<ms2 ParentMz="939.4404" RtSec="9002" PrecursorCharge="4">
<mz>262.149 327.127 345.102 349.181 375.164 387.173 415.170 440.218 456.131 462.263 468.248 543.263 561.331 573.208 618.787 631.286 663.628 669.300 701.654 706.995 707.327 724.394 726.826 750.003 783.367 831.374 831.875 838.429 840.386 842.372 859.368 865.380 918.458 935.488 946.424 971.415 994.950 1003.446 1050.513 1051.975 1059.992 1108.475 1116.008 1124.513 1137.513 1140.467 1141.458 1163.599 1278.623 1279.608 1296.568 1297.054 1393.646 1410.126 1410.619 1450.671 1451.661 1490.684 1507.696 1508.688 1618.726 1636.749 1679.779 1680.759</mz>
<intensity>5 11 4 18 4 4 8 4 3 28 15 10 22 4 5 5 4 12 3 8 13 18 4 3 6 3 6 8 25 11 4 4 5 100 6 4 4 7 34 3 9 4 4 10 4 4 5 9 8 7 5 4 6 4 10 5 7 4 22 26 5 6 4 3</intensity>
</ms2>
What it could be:
- HGGYKPSDEHKTDLNPDNLQ[Deamidated]GGDDLDPNYVLSSR: 0.50
- HGGYKPSDEHKTDLNPDNLQGGDDLDPNYVLSSR selected as M+1: 0.45
Protein: Creatine kinase B-type (CKB, A0A5F8ARU4)
Location: 97-130
Taxon: Macaca mulatta
Measured neutral mass: 3753.732 Da
Peak annotations (best match): y8 = 935.488; y9 = 1050.513; y4 = 462.263; y14 13C = 1508.688; b15^2+ = 840.386; y5 = 561.331; y14 = 1507.696; y3 = 349.181; y6 = 724.394; y8^2+ = 468.248; b19^3+ 13C = 707.327; b18^3+ = 669.300; b8 = 842.372; internal-NPD = 327.127; b5 = 543.263; b20^2+ = 1124.513; b26^2+ = 1410.619; y10 = 1163.599; b19^2+ = 1059.992; y7 = 838.429; y11 = 1278.623; b4 = 415.170; b19^3+ = 706.995; b18^2+ = 1003.446; y12 = 1393.646; b17^2+ = 946.424; y15 = 1636.749; b15-NH3^2+ = 831.875; b14^2+ = 783.367; y13 = 1450.671; y15-H2O = 1618.726; y2 = 262.149; b24^2+ = 1296.568; b11^2+ = 618.787; b17^3+ = 631.286; y8-NH3 = 918.458; b10 = 1108.475; b9 = 971.415; internal-PNY = 375.164; b13^2+ = 726.826; internal-GGDD = 345.102; b15 = 1679.779; a4 = 387.173; b20-NH3^2+ = 1116.008; b15-H2O^2+ = 831.374; b20^3+ = 750.003

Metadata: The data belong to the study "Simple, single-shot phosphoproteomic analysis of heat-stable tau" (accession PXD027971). Organisms in this study: Macaca mulatta and Rattus norvegicus. Sample details: material: dorsolateral prefrontal cortex; time: 7 years of age; age group: young; extract: heat-stable fraction, TiO2 phosphopeptide enrichment. Digest: trypsin. Instrument used: Q Exactive.